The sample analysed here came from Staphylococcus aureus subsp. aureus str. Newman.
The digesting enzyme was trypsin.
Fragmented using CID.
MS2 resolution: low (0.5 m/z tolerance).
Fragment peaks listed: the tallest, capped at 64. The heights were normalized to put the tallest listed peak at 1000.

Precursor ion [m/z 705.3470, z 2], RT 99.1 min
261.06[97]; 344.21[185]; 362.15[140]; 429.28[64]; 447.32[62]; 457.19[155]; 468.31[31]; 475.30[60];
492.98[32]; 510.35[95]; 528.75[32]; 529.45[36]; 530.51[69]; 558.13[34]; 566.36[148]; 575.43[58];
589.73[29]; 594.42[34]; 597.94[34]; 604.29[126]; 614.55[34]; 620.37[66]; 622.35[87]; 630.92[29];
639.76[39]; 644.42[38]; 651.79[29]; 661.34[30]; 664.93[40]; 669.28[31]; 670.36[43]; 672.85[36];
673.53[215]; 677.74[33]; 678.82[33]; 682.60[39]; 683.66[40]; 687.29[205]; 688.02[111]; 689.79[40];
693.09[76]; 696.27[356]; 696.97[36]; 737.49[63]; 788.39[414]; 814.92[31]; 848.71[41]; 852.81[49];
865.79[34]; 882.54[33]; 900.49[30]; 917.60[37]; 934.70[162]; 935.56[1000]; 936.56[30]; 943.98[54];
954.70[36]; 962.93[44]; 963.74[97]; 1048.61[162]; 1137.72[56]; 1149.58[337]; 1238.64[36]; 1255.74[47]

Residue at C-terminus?
That is lysine (K).

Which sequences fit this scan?
1. METIFDYNQIK[Label:13C(6)15N(2)] (0.99)

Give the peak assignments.
261.06,b2
344.21,b3-H2O
362.15,b3
447.32,a4
457.19,b4-H2O
468.31,y7^2+
475.30,b4
510.35,y4
566.36,y9-H2O^2+
575.43,y9^2+
604.29,b5-H2O
622.35,b5
673.53,y5
696.27,parent-H2O^2+
737.49,b6
788.39,y6
900.49,b7
917.60,y7-H2O
935.56,y7
936.56,y7 M+1
1048.61,y8
1149.58,y9
1238.64,b10-NH3
1255.74,b10

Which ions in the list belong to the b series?
b2, b3, b4, b5, b6, b7 and b10.